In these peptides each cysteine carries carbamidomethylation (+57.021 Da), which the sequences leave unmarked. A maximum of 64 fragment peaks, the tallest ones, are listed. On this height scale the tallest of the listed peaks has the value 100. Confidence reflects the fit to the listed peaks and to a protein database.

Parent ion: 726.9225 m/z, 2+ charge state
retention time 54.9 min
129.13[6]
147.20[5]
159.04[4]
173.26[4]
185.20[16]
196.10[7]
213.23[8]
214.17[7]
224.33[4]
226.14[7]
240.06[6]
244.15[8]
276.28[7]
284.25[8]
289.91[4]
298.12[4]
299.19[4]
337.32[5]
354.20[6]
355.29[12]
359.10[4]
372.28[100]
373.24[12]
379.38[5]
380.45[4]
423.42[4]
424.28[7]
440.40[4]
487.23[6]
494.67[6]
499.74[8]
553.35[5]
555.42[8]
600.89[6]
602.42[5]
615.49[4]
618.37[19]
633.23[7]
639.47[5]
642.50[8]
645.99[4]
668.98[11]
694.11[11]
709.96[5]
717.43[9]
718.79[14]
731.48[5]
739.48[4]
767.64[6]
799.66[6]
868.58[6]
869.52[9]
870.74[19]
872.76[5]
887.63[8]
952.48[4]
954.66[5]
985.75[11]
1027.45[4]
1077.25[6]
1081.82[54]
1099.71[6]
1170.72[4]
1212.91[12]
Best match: LVAALDAALKDPGAK (confidence 99%)
Modified residues: none
Theoretical neutral mass: 1451.8348 Da
Precursor error: -3.0 ppm
Bond coverage: 11 of 14
Measured neutral mass: 1451.830 Da
Explained peaks: 147.20 [y1] | 372.28 [y4] | 487.23 [y5] | 615.49 [y6] | 799.66 [y8] | 870.74 [y9] | 985.75 [y10] | 213.23 [b2] | 284.25 [b3] | 355.29 [b4] | 1081.82 [b11] | 618.37 [b13++] | 129.13 [y1-H2O] | 354.20 [y4-H2O] | 337.32 [b4-H2O] | 185.20 [a2] | 440.40 [a5] | 555.42 [a6] | 718.79 [precursor-NH3++] | 373.24 [y4 M+1]

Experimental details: Sample origin: Methylorubrum extorquens PA1. Experimental condition: strain: PA1; material: bacterial cells. Digested with trypsin. Instrument: Orbitrap Fusion; fragmentation: HCD. Fragment tolerance: 0.5 m/z.